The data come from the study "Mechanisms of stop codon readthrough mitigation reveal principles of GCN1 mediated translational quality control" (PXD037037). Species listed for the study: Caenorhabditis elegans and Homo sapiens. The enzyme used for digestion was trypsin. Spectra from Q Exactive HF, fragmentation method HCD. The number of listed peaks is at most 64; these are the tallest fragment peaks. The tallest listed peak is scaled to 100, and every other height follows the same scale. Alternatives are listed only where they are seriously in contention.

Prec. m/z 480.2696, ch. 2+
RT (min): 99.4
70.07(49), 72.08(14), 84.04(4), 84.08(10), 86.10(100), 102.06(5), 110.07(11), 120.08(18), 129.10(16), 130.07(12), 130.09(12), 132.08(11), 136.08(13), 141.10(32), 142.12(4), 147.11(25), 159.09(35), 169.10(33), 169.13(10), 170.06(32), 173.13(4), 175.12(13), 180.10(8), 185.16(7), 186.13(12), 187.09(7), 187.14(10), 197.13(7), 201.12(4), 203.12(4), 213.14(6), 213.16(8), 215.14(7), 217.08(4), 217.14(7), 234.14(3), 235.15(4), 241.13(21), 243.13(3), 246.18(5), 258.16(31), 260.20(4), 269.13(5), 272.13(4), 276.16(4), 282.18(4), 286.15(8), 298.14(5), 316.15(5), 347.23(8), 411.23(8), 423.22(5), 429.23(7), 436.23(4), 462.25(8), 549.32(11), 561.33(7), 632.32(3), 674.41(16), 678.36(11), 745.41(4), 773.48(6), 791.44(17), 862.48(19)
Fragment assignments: {"175.12": "y1 +R", "436.23": "y3 +FN", "549.32": "y4 +L", "678.36": "y5 +E", "791.44": "y6 +L", "862.48": "y7 +A", "169.10": "b2 +PA", "282.18": "b3 +L", "411.23": "b4 +E", "272.13": "y2-NH3", "141.10": "a2", "215.14": "LE-CO internal", "243.13": "LE internal", "70.07": "immonium P", "84.04": "immonium E-H2O", "86.10": "immonium L/I", "102.06": "immonium E", "120.08": "immonium F"}
Peptide call: PALELFNR (0.99)
Modified residues: none
Intensity explained: 43%